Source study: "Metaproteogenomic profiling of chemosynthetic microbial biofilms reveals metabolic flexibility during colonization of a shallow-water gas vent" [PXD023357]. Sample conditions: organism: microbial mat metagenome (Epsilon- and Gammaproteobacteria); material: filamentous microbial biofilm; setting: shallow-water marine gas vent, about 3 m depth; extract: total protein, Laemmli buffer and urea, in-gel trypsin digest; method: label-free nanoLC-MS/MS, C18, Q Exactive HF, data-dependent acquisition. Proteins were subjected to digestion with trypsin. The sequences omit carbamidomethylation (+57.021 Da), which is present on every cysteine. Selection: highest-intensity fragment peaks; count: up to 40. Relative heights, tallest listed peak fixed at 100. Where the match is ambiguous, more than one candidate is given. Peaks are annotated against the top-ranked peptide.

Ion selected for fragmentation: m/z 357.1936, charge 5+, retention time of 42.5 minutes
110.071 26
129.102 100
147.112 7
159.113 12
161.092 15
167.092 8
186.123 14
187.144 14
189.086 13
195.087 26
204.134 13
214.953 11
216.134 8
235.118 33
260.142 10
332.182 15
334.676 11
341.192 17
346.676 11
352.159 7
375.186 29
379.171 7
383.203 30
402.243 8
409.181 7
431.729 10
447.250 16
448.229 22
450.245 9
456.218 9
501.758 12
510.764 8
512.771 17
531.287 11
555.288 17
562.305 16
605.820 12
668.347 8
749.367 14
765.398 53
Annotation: 110.071 imm H | 129.102 y1-H2O | 147.112 y1 | 186.123 y2-H2O | 204.134 y2 | 216.134 b2 | 332.182 b6++ | 341.192 y3 | 346.676 y6++ | 352.159 internal HVD | 375.186 y7++ | 409.181 internal GHVD | 431.729 y8++ | 448.229 internal PHVN | 450.245 b4 | 456.218 y4 | 501.758 y10-H2O++ | 510.764 y10++ | 555.288 y5 | 605.820 b12-NH3++ | 749.367 y7
Interpretation: SKPHVNVGTIGHVDHGK
Reliability: very strong, 99%
Not ruled out: nothing close
Modified residues: none
Share of listed intensity explained: 54%
Bonds covered: 12 of 16
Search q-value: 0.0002
Neutral mass: 1780.932 Da
Residues whose order the peaks leave open: S1-K2, P3-H4, V5-N6, G8-T9